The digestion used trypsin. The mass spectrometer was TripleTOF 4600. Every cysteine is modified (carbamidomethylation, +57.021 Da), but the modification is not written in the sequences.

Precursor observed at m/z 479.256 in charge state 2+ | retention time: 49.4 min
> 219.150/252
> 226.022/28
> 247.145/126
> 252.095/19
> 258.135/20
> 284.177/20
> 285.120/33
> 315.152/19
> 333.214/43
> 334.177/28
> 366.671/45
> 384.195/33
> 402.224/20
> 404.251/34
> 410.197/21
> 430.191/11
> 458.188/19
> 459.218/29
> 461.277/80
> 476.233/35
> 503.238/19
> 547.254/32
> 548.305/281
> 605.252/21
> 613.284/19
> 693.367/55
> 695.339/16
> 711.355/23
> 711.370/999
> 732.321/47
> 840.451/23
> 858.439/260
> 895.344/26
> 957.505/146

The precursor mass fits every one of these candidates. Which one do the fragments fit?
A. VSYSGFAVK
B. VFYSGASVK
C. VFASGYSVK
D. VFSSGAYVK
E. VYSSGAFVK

The answer is B. Match counts for b and y ions: 1 for A, 7 for B, 4 for C, 4 for D and 1 for E.

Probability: 99%
Fragment annotation:
219.150 → a2+
247.145 → b2+
333.214 → y3+
404.251 → y4+
461.277 → y5+
548.305 → y6+
711.370 → y7+
858.439 → y8+
957.505 → p+